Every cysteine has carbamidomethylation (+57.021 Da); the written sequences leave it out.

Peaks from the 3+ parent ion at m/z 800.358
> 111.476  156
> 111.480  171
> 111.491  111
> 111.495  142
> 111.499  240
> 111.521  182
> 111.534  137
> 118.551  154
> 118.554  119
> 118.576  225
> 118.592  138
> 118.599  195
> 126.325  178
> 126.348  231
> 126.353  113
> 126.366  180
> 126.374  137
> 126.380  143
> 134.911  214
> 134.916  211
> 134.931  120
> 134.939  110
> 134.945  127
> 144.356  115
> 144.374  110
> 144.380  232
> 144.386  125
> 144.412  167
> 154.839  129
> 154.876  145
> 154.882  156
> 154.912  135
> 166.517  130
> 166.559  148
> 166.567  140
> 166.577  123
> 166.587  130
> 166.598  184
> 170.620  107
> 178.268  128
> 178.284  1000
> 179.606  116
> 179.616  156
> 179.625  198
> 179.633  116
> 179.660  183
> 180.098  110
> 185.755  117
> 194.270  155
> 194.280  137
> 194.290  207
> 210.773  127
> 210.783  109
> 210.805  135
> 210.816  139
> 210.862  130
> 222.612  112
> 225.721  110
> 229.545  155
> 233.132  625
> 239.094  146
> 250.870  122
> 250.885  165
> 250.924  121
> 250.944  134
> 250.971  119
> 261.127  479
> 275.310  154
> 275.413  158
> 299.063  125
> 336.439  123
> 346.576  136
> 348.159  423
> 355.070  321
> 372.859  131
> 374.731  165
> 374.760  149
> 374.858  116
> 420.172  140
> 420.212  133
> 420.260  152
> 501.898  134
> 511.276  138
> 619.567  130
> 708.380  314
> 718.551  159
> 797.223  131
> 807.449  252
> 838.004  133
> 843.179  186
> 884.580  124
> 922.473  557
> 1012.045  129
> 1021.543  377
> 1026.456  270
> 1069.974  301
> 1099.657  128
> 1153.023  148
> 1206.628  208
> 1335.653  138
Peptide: M[+15.9949]ISPSDCQEENAVDVK[+114.0429]QYR
Confidence: 90%
Chemical formula: C97H155N29O38S2; Theoretical neutral mass: 2398.0529 Da; Bond coverage: 7 of 18; Protein match: Folliculin-interacting protein 1 (FNIP1, Q8TF40); Residues the ladder does not order: M1-I2, P4-E10, N11-A12, K16-R19
Peaks accounted for:
233.132 a2
922.473 y6
261.127 b2
348.159 b3
1021.543 y7
708.380 y4
1069.974 y17++
1026.456 y16++
807.449 y5
1206.628 y9
511.276 y7++

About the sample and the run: Organism of origin: Homo sapiens. The sample: strain: U2OS; material: cells; genotype: overexpression of TMEM55B-GFP; extract: GFP immunoprecipitation, gel bands. The digest was prepared with trypsin. Precursors were fragmented using HCD; instrument: Orbitrap Fusion Lumos.